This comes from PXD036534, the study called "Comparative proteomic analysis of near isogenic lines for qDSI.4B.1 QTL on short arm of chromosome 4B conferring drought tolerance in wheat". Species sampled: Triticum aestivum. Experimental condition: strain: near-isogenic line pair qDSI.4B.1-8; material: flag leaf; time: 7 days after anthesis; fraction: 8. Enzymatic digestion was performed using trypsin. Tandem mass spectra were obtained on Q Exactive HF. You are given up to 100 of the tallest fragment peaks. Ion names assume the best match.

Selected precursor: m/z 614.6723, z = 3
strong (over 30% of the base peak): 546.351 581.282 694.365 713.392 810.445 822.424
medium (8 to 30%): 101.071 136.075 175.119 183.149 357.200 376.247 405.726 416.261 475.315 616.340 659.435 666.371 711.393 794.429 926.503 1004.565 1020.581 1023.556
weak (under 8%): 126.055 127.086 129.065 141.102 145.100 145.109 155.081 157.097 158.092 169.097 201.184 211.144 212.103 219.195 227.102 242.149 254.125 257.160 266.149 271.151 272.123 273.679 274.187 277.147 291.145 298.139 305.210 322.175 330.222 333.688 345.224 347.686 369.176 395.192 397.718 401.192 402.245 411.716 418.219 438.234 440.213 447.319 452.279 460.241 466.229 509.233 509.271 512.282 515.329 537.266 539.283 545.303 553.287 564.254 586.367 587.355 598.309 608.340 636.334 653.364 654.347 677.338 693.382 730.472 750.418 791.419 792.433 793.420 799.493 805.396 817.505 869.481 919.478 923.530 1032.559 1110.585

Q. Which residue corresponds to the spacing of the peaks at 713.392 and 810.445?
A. The gap amounts to 97.053; the matching residue is proline (P) at residue mass 97.053.

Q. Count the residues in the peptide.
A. Peptide length = 16 residues.

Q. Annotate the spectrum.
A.
- 175.12: y1 +R
- 274.19: y2 +V
- 345.22: y3 +A
- 416.26: y4 +A
- 545.30: y5 +E
- 616.34: y6 +A
- 713.39: y7 +P
- 357.20: y7(2+)
- 810.45: y8 +P
- 405.73: y8(2+)
- 923.53: y9 +L
- 1020.58: y10 +P
- 271.15: b2 +NR
- 418.22: b3 +F
- 581.28: b4 +Y
- 291.15: b4(2+)
- 694.37: b5 +L
- 347.69: b5(2+)
- 822.42: b6 +Q
- 411.72: b6(2+)
- 919.48: b7 +P
- 460.24: b7(2+)
- 1032.56: b8 +L
- 158.09: y1-NH3
- 257.16: y2-NH3
- 792.43: y8-H2O
- 793.42: y8-NH3
- 254.13: b2-NH3
- 401.19: b3-NH3
- 564.25: b4-NH3
- 677.34: b5-NH3
- 805.40: b6-NH3
- 553.29: a4
- 666.37: a5
- 794.43: a6
- 1004.57: a8
- 141.10: internal PA-CO
- 169.10: internal PA
- 183.15: internal PL-CO
- 211.14: internal PL
- 242.15: internal LQ
- 266.15: internal PPA
- 272.12: internal AEA
- 298.14: internal PAE
- 369.18: internal PAEA
- 395.19: internal PPAE
- 440.21: internal PAEAA
- 466.23: internal PPAEA
- 537.27: internal PPAEAA
- 539.28: internal PAEAAV
- 101.07: imm. Q
- 136.08: imm. Y

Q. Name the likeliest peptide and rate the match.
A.
#1 NRFYLQPLPPAEAAVR | near certain